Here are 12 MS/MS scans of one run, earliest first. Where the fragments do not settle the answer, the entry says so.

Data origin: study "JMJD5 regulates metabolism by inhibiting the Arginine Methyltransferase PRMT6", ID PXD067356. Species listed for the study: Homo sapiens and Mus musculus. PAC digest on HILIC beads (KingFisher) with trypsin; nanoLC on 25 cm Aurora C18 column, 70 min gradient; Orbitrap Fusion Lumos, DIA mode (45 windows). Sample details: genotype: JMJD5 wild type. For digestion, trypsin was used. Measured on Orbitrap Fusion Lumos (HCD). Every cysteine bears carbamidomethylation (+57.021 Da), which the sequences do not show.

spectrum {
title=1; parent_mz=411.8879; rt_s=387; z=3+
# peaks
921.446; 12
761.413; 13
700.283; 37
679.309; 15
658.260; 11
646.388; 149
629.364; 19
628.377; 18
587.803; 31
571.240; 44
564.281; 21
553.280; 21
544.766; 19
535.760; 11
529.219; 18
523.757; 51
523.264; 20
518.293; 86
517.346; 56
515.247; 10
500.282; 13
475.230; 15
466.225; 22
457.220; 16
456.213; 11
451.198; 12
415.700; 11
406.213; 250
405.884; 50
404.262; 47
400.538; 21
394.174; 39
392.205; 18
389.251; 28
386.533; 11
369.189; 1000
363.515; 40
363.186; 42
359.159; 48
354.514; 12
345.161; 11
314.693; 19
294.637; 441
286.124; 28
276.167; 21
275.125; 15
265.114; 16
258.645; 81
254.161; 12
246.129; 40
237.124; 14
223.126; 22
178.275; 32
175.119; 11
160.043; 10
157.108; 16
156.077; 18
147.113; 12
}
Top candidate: unidentified

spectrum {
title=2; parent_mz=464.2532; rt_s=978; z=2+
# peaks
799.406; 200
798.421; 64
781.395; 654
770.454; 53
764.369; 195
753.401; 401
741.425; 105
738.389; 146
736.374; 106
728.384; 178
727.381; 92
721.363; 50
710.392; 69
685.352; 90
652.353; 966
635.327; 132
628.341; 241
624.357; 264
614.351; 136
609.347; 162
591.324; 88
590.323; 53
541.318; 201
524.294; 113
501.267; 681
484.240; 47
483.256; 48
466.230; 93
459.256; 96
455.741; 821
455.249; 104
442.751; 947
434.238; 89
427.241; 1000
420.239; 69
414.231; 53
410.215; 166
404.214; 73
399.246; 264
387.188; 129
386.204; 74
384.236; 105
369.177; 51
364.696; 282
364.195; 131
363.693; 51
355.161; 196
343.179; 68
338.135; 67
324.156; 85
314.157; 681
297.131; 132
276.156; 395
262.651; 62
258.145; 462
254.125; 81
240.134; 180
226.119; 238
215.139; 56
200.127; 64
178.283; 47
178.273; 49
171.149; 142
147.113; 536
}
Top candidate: (+43.01)-NRIPQEK, very likely, 90%
PTMs: carbamylation on the N-terminus
Monoisotopic mass: 926.4934 Da
Mass error: -1.6 ppm
Matched intensity: 66%
Protein's organism: Homo sapiens
Fragment ions: b3 (427.241) | b5 (652.353) | precursor-NH3²⁺ (455.741) | y4 (501.267) | b2 (314.157) | b6 (781.395) | y1 (147.113) | y2-H2O (258.145) | a6 (753.401) | y2 (276.156) | a5 (624.357) | a3 (399.246) | internal-PQ (226.119) | internal-PQE (355.161) | b6-NH3 (764.369) | b3-NH3 (410.215) | y5 (614.351) | b2-NH3 (297.131) | b5-NH3 (635.327) | y3-NH3 (387.188) | b4 (524.294) | precursor-H2O²⁺ (455.249) | y3-H2O (386.204) | y3 (404.214) | b4²⁺ (262.651) | y6 (770.454) | y4-H2O (483.256) | y4-NH3 (484.240)

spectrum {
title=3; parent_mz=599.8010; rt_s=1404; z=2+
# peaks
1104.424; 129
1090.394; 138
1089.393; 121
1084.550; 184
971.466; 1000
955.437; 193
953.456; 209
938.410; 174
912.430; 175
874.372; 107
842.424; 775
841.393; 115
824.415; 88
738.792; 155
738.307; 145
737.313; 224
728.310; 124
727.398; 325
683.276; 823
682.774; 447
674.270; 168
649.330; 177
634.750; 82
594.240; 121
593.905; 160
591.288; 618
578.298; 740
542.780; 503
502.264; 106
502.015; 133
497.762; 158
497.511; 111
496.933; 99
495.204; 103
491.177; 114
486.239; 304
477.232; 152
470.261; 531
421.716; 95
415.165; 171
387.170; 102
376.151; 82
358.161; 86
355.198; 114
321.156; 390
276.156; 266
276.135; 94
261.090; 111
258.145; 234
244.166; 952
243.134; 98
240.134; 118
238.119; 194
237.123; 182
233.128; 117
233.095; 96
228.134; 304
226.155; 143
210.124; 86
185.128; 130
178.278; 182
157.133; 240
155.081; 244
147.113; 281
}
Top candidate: (+43.01)-ALEDEKPEPK, likely, 80%
Fragment ions: y8 (971.466) | y2 (244.166) | y7 (842.424) | precursor-NH3²⁺ (591.288) | y4 (470.261) | y9²⁺ (542.780) | y6 (727.398) | y8²⁺ (486.239) | b2 (228.134) | y1 (147.113) | internal-EK (258.145) | y8-H2O (953.456) | b8 (955.437) | y9 (1084.550) | b8-NH3 (938.410) | y8-H2O²⁺ (477.232) | y2-H2O (226.155) | internal-EK-H2O (240.134) | y3-H2O (355.198) | internal-LE (243.134) | y7²⁺ (421.716) | y7-H2O (824.415) | internal-LED (358.161) | b2-H2O (210.124)

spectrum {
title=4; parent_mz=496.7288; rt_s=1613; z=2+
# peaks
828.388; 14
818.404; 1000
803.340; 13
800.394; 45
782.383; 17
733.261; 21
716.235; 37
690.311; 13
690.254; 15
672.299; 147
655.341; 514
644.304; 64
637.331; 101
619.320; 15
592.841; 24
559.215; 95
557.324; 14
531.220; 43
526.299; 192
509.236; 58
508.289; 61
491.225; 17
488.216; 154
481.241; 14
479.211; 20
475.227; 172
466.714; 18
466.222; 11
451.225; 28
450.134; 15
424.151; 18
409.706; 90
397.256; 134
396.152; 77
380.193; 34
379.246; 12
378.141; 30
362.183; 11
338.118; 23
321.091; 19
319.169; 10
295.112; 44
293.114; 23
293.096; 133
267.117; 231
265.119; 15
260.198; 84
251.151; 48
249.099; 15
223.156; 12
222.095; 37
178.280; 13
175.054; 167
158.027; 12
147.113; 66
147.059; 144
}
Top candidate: (+43.01)-MYEEHLK, very likely, 85%
PTMs: carbamylation on the N-terminus
Monoisotopic mass: 991.4433 Da
Mass error: -0.3 ppm
Matched intensity: 72%
Fragment ions: y6 (818.404) | y5 (655.341) | y4 (526.299) | b1 (175.054) | precursor-NH3²⁺ (488.216) | a1 (147.059) | y3 (397.256) | y5-H2O (637.331) | internal-YEEH (559.215) | y6²⁺ (409.706) | y2 (260.198) | internal-EEH (396.152) | y1 (147.113) | y4-H2O (508.289) | internal-EEHL (509.236) | internal-HL (251.151) | y6-H2O (800.394) | internal-EHL (380.193) | internal-EEH-H2O (378.141) | b2 (338.118) | internal-YE (293.114) | b5 (733.261) | internal-YE-CO (265.119) | y3-H2O (379.246) | internal-HL-CO (223.156) | internal-EHL-H2O (362.183) | y5-H2O²⁺ (319.169)

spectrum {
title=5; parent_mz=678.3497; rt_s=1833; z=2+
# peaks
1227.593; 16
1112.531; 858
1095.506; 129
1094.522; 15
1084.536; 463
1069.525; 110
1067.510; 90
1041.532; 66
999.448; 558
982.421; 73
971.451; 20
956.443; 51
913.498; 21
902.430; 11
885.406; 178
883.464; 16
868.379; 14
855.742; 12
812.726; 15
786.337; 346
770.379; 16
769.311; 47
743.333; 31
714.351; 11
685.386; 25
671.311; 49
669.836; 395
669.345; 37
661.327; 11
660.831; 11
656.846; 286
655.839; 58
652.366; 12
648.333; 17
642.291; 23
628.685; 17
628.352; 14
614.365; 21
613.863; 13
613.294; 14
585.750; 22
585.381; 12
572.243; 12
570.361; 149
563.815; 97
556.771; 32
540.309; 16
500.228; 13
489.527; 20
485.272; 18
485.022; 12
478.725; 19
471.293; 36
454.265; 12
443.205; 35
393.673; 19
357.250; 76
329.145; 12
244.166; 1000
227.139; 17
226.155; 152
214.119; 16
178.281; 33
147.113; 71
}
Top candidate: (+43.01)-GEGREVDVNLPK, likely, 80%
Fragment ions: y2 (244.166) | b10 (1112.531) | b9 (999.448) | a10 (1084.536) | precursor-NH3²⁺ (669.836) | b7 (786.337) | b8 (885.406) | y2-H2O (226.155) | y5 (570.361) | b10-NH3 (1095.506) | y10²⁺ (563.815) | y3 (357.250) | b9-NH3 (982.421) | y1 (147.113) | b6 (671.311) | b7-NH3 (769.311) | precursor-H2O²⁺ (669.345) | y4 (471.293) | b10²⁺ (556.771) | y6 (685.386) | y8 (913.498) | a9 (971.451) | b7²⁺ (393.673) | y2-NH3 (227.139) | internal-VN (214.119) | b10-H2O (1094.522) | b8-NH3 (868.379) | b9²⁺ (500.228) | y4-NH3 (454.265) | internal-DVN (329.145) | b5 (572.243)

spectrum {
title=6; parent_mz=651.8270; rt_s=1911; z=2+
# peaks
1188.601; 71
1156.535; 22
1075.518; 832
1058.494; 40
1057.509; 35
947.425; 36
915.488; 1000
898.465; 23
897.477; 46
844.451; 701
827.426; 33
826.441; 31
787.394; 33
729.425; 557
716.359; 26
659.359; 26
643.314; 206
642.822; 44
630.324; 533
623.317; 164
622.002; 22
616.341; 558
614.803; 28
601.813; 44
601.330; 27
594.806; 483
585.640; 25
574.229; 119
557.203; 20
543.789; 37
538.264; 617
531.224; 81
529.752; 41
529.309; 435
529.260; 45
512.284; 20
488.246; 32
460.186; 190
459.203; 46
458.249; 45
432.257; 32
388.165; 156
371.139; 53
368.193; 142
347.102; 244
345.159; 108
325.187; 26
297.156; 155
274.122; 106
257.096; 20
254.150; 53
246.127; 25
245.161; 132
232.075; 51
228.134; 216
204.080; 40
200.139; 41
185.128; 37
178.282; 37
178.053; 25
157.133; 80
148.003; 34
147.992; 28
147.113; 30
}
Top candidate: (+43.01)-ALCADLSPREK, likely, 70%
Fragment ions: y8 (915.488) | y9 (1075.518) | y7 (844.451) | y9²⁺ (538.264) | y5 (616.341) | y6 (729.425) | y10²⁺ (594.806) | y4 (529.309) | internal-CAD (347.102) | b2 (228.134) | precursor-NH3²⁺ (643.314) | internal-LCAD (460.186) | b3 (388.165) | b5 (574.229) | internal-LCA (345.159) | internal-LC (274.122) | y10 (1188.601) | internal-CA (232.075) | y8-H2O (897.477) | b4 (459.203) | y9-H2O²⁺ (529.260) | y8²⁺ (458.249) | precursor-H2O²⁺ (642.822) | y9-NH3²⁺ (529.752) | a2 (200.139) | y9-NH3 (1058.494) | internal-CA-CO (204.080) | y9-H2O (1057.509) | y7-NH3 (827.426) | y3 (432.257) | y7-H2O (826.441) | y1 (147.113) | internal-LC-CO (246.127) | y8-NH3 (898.465) | b10 (1156.535) | y4-NH3 (512.284)

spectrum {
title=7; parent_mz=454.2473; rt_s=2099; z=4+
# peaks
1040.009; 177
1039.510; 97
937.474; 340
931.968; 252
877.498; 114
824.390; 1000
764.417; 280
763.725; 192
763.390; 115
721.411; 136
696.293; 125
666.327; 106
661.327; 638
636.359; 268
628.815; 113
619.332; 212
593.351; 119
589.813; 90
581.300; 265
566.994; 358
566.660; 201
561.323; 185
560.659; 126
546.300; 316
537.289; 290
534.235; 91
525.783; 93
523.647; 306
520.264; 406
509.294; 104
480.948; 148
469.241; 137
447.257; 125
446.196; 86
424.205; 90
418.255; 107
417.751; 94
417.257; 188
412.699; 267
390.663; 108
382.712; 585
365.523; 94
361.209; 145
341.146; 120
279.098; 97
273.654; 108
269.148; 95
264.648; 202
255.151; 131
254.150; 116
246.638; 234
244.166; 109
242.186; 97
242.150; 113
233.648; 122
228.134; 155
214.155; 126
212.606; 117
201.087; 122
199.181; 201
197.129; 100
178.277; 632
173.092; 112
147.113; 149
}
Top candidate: (+43.01)-HRSIVQIIYDENRK, likely, 75%
Fragment ions: y6 (824.390) | y5 (661.327) | b6²⁺ (382.712) | b4-NH3 (520.264) | y7 (937.474) | y4 (546.300) | b4 (537.289) | b6 (764.417) | b5 (636.359) | y6²⁺ (412.699) | y9-NH3²⁺ (581.300) | b5-NH3 (619.332) | y4-H2O²⁺ (264.648) | y3 (417.257) | internal-VQ (228.134) | y1 (147.113) | y7²⁺ (469.241) | internal-QI-CO (214.155) | b3²⁺ (212.606) | b7 (877.498) | internal-QI (242.150) | y4²⁺ (273.654) | a4 (509.294) | internal-YD (279.098) | b4²⁺ (269.148) | y8²⁺ (525.783) | y9²⁺ (589.813) | b3 (424.205)

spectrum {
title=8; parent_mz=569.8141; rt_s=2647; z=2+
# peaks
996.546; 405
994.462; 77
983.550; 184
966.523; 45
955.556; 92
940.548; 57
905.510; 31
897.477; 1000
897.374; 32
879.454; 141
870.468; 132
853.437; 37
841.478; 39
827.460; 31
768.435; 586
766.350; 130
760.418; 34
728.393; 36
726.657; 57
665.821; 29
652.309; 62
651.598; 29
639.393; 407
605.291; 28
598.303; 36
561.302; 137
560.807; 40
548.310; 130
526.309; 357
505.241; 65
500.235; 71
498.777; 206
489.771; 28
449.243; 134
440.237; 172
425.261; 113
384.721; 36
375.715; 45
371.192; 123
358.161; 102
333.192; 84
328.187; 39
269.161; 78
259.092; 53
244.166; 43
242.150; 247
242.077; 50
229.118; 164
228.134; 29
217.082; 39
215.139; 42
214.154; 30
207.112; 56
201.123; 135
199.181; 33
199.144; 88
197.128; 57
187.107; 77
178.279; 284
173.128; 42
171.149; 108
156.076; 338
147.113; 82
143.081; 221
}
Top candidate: (+43.01)-VVEELTRIH, very likely, 85%
PTMs: carbamylation on the N-terminus
Monoisotopic mass: 1137.6142 Da
Mass error: -0.5 ppm
Matched intensity: 74%
Fragment ions: y7 (897.477) | y6 (768.435) | y5 (639.393) | y8 (996.546) | y4 (526.309) | y1 (156.076) | b2 (242.150) | b1 (143.081) | y8²⁺ (498.777) | b8 (983.550) | y7-H2O²⁺ (440.237) | internal-VE (229.118) | precursor-NH3²⁺ (561.302) | internal-VE-CO (201.123) | y7²⁺ (449.243) | b7 (870.468) | b3 (371.192) | y3 (425.261) | internal-VEE (358.161) | a8 (955.556) | y2 (269.161) | b4 (500.235) | internal-LT-H2O (197.128) | internal-EE (259.092) | b8-NH3 (966.523) | y6-H2O²⁺ (375.715) | internal-LT (215.139) | precursor-H2O²⁺ (560.807) | b7-NH3 (853.437) | y6²⁺ (384.721) | a2 (214.154) | y8-H2O²⁺ (489.771)

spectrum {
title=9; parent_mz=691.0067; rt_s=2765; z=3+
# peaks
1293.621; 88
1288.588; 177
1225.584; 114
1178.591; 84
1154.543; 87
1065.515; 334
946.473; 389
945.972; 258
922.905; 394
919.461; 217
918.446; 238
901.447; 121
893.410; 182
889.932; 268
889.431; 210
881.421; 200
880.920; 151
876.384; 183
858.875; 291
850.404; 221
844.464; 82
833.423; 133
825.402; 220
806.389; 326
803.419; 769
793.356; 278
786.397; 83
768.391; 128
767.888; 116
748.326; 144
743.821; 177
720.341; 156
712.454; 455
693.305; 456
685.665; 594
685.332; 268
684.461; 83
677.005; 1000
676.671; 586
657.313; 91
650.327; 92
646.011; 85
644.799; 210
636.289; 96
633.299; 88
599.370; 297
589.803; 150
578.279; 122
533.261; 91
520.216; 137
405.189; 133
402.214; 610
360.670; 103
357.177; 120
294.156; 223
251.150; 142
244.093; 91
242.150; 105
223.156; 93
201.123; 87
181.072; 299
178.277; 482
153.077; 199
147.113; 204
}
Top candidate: (+43.01)-HLQDLQDIFDPSRNMAK, toss-up, 60%; or (+43.01)-HLQDLQDLFDPSRNMAK, long shot, 25%
Mass alone cannot separate the I and L versions.
Fragment ions under the best match: y7 (803.419) | y7²⁺ (402.214) | precursor-NH3³⁺ isotope (685.665) | y16²⁺ isotope (946.473) | y9 (1065.515) | b1 (181.072) | y15²⁺ isotope (889.932) | precursor-NH3³⁺ (685.332) | y16²⁺ (945.972) | y8 (918.446) | b2 (294.156) | y14²⁺ (825.402) | y15²⁺ (889.431) | y1 (147.113) | y15-NH3²⁺ isotope (881.421) | a1 (153.077) | b7-NH3 (876.384) | b7 (893.410) | y15-NH3²⁺ (880.920) | y10²⁺ (589.803) | b4-NH3 (520.216) | b3-NH3 (405.189) | y13²⁺ isotope (768.391) | internal-LQD (357.177) | y13²⁺ (767.888) | b5 (650.327) | y9²⁺ (533.261) | internal-PSRNMA (657.313) | y11 (1293.621) | b5-NH3 (633.299) | y2-NH3 (201.123) | y10 (1178.591) | y7-NH3 (786.397)

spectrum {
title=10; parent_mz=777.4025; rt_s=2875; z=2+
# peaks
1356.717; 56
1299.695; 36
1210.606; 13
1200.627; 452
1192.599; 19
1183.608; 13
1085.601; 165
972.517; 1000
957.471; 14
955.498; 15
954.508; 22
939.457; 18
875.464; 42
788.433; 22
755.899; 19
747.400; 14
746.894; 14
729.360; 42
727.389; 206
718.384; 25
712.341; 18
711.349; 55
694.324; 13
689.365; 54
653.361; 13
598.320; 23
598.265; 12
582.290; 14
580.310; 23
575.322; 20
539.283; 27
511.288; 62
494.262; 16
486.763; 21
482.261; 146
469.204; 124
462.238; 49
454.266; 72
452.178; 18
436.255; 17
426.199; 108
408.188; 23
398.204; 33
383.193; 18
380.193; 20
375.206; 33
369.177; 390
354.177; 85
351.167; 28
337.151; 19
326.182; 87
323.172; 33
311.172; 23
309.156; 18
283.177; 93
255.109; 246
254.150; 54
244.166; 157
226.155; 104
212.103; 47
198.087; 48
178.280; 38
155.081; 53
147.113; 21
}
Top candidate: (+43.01)-GPGVDLPSVNLSMPK, very likely, 85%
PTMs: carbamylation on the N-terminus
Monoisotopic mass: 1552.7919 Da
Mass error: -1.0 ppm
Matched intensity: 81%
Protein's organism: Homo sapiens
Fragment ions: y9 (972.517) | y11 (1200.627) | internal-PGVD (369.177) | b3 (255.109) | y14²⁺ (727.389) | y10 (1085.601) | y2 (244.166) | internal-PGVDL (482.261) | b5 (469.204) | y2-H2O (226.155) | a4 (326.182) | b4 (354.177) | internal-PSVNL (511.288) | y13 (1356.717) | internal-PGV (254.150) | y6 (689.365) | internal-PG (155.081) | y4 (462.238) | b2 (198.087) | y8 (875.464) | y12 (1299.695) | y3 (375.206) | internal-PSVN (398.204) | y14-H2O²⁺ (718.384) | internal-PSVNLS (598.320) | y7 (788.433) | y9-H2O (954.508) | y1 (147.113) | y9²⁺ (486.763) | y5 (575.322) | y9-NH3 (955.498) | b6 (582.290) | y11-NH3 (1183.608)

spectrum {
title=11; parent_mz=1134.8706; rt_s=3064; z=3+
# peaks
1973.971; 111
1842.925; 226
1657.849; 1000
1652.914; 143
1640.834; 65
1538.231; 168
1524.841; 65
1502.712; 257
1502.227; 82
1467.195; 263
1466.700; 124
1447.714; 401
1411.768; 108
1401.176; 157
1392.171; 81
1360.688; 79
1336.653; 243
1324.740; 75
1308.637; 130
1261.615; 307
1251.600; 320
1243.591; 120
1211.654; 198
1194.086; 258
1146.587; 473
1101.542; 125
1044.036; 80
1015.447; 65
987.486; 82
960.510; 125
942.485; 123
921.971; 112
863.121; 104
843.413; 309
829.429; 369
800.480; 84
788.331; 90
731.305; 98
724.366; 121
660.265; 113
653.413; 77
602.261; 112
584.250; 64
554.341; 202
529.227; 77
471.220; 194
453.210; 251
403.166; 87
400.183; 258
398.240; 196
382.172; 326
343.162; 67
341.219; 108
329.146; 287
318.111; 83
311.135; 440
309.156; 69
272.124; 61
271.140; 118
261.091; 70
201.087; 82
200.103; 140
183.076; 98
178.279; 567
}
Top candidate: EAQAAMEGLN(+0.98)GQDLMGQPISVDWCFVRGPPK, near certain, 98%
PTMs: deamidation on N10
Monoisotopic mass: 3401.5843 Da
Mass error: +1.7 ppm
Matched intensity: 76%
Fragment ions: y14 (1657.849) | y9 (1146.587) | b3-H2O (311.135) | y12 (1447.714) | y14²⁺ (829.429) | b4-H2O (382.172) | y22²⁺ (1251.600) | y10 (1261.615) | b3 (329.146) | y26²⁺ isotope (1467.195) | y21²⁺ (1194.086) | b4 (400.183) | b5-H2O (453.210) | y24²⁺ (1336.653) | y16 (1842.925) | y5 (554.341) | y4 (398.240) | b5 (471.220) | y25²⁺ (1401.176) | internal-AQ (200.103) | y8 (960.510) | y19²⁺ (1101.542) | y26²⁺ (1466.700) | y12²⁺ (724.366) | internal-AQA (271.140) | y16²⁺ (921.971) | b6 (602.261) | y17 (1973.971) | y3 (341.219) | b2-H2O (183.076) | b7 (731.305) | b8 (788.331) | internal-AAME (403.166) | y7 (800.480) | internal-MEG (318.111) | y17²⁺ (987.486) | y27²⁺ (1502.227) | b2 (201.087) | y25-H2O²⁺ (1392.171) | y18²⁺ (1044.036) | y11 (1360.688) | y6 (653.413) | internal-ME (261.091) | internal-GLN(+0.98)G (343.162) | y14-NH3 (1640.834) | b6-H2O (584.250)

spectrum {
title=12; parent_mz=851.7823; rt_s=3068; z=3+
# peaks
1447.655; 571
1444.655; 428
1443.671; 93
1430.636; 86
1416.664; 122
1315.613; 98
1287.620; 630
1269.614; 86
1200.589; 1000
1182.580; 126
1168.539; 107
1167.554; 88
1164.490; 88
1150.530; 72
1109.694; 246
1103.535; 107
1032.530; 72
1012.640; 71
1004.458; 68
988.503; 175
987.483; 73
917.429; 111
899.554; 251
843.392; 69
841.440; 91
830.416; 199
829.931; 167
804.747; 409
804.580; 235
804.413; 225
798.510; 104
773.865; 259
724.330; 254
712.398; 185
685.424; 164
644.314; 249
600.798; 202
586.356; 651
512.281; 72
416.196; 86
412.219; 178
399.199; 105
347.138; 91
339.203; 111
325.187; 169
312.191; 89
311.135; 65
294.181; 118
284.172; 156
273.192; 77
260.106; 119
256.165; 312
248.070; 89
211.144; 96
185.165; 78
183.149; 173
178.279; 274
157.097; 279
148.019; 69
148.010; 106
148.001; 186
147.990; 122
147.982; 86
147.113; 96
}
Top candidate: YN(+0.98)FNNRGSLTFEPLTLVPIQTK, toss-up, 60%; or YNFNN(+0.98)RGSLTFEPLTLVPIQTK, long shot, 15%; or YNFN(+0.98)NRGSLTFEPLTLVPIQTK, long shot, 10%
Same sequence; the site is what is uncertain.
Fragment ions under the best match: y5 (586.356) | a11 (1287.620) | b12 (1444.655) | y8 (899.554) | y10 (1109.694) | y6 (685.424) | a12 (1416.664) | b10 (1168.539) | y7 (798.510) | b11 (1315.613) | y1 (147.113) | b10-H2O (1150.530) | y9 (1012.640)